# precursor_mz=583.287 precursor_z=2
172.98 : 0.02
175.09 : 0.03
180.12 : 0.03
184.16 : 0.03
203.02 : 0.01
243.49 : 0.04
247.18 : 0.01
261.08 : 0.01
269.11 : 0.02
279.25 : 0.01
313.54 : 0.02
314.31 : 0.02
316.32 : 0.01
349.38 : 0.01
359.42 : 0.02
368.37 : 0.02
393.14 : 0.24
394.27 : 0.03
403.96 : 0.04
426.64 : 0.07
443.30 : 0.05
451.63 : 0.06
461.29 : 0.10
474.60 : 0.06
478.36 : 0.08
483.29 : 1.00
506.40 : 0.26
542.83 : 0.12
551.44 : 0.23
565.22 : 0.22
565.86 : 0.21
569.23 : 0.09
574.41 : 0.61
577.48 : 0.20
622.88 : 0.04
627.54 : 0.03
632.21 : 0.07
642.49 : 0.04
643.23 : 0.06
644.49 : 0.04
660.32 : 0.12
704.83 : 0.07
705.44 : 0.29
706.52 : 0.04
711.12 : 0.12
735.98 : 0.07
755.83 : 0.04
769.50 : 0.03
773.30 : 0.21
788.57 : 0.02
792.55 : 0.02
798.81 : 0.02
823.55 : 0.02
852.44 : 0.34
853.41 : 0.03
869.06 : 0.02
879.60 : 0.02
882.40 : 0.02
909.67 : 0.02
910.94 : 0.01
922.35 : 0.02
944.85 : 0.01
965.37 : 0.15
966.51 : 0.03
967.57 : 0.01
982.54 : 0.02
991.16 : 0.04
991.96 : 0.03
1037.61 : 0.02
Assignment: AELM[Oxidation]QALW[Dioxidation]R, probability 90%
Molecular formula: C50H80N14O16S
Monoisotopic mass: 1164.5597 Da
Matched intensity: 63%
Neutral mass: 1164.559 Da
Order not fixed by the main ion series: A1-E2
Annotated peaks: a2+ = 172.98, y1+ = 175.09, b3+ = 314.31, y2+ = 393.14, y2+ isotope = 394.27, b4-H2O+ = 443.30, b4+ = 461.29, y7++ = 483.29, y3+ = 506.40, p-H2O++ = 574.41, y4+ = 577.48, b6-H2O+ = 642.49, b6-NH3+ = 643.23, b6+ = 660.32, y5+ = 705.44, y5+ isotope = 706.52, b7+ = 773.30, y6+ = 852.44, y6+ isotope = 853.41, y7+ = 965.37, y7+ isotope = 966.51

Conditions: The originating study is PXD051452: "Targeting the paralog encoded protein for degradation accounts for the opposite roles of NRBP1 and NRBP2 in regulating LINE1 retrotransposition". This sample is of Homo sapiens origin. Conditions of this sample: strain: MCF-7; material: cells; extract: immunoprecipitate, in-gel trypsin digest. The proteins were cleaved with trypsin. Fragment tolerance: 0.5 m/z.